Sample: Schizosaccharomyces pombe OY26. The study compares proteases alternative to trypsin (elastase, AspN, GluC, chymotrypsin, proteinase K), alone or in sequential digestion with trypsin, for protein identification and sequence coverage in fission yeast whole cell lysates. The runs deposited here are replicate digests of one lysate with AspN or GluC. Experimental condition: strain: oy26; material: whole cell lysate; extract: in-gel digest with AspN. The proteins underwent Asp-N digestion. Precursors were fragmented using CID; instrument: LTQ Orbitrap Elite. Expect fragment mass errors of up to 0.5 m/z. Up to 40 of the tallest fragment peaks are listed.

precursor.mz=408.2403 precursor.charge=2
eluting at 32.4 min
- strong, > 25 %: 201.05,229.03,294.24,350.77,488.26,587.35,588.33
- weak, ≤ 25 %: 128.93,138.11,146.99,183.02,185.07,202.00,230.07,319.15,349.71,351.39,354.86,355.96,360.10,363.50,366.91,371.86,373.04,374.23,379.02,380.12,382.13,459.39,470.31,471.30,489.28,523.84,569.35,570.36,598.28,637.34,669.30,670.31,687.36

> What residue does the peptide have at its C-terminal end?
K (lysine).

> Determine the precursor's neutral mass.
Mass (neutral) 814.466 Da, computed as (m/z − 1.00728) × 2.

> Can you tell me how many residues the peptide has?
The peptide is 7 residues long.

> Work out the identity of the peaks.
146.99: y1
201.05: a2
229.03: b2
294.24: y5^2
350.77: y6^2
374.23: y3
488.26: y4
489.28: y4 iso1
569.35: y5-H2O
570.36: y5-NH3 or a5
587.35: y5
588.33: y5 iso1
598.28: b5
669.30: b6
670.31: b6 iso1

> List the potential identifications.
1) DLVNRAK | 99%

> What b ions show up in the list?
b2, b5 and b6.

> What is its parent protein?
Small ribosomal subunit protein uS10 (rps20, O74893), residues 38 to 44.